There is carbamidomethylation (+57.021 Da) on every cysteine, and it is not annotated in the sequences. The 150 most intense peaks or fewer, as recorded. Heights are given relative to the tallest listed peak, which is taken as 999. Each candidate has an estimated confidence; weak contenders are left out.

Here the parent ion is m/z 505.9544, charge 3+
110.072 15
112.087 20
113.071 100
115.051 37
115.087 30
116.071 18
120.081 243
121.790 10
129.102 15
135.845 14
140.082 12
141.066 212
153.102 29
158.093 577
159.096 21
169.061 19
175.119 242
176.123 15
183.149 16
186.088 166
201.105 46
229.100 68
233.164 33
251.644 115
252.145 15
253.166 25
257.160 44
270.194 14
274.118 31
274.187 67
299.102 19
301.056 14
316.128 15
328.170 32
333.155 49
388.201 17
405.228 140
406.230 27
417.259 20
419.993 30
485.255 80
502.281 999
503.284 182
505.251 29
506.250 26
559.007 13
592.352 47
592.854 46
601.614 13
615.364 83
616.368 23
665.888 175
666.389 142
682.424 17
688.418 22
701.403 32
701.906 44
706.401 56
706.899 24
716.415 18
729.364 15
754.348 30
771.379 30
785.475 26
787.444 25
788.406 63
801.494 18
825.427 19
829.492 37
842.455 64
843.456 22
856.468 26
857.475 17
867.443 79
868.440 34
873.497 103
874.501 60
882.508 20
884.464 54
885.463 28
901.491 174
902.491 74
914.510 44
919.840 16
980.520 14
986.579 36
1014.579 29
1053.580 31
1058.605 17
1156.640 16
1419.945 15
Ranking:
1. NAFLREGLLPMVR, probability 99%
Mods: none; Elemental formula: C68H114N20O17S; Backbone bonds with an ion: 11 of 12; Species: Leishmania tarentolae
Interpreted peaks: 502.28 [y(4)]; 158.09 [a(2)]; 120.08 [F immonium]; 175.12 [y(1)]; 503.28 [y(4)+i]; 665.89 [y(11)^2]; 901.49 [b(8)]; 186.09 [b(2)]; 666.39 [y(11)^2+i]; 405.23 [y(3)]; 251.64 [y(4)^2]; 873.50 [a(8)]; 615.36 [y(5)]; 485.26 [y(4)-17]; 902.49 [b(8)+i]; 229.10 [internal PM]; 274.19 [y(2)]; 788.41 [b(7)]; 874.50 [a(8)+i]; 884.46 [b(8)-17]; 333.16 [b(3)]; 592.35 [y(10)^2]; 592.85 [y(10)^2+i]; 201.11 [internal PM-28]; 914.51 [y(8)]; 257.16 [y(2)-17]; 701.91 [y(12)^2+i]; 986.58 [a(9)]; 701.40 [y(12)^2]; 328.17 [internal PMV]; 1053.58 [y(9)-17]; 771.38 [b(7)-17]; 1014.58 [b(9)]; 885.46 [b(8)-17+i]; 406.23 [y(3)+i]; 785.48 [y(7)]; 616.37 [y(5)+i]; 159.10 [a(2)+i]; 417.26 [internal FLR]; 112.09 [R-17 immonium]; 169.06 [b(2)-17]; 388.20 [y(3)-17]; 252.15 [y(4)^2+i]; 316.13 [b(3)-17]; 176.12 [y(1)+i]; 270.19 [internal LR]

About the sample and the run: Organisms in this study: Leishmania tarentolae and Trypanosoma cruzi cruzi. For digestion, trypsin was used. Measurements were performed with Q Exactive as the instrument.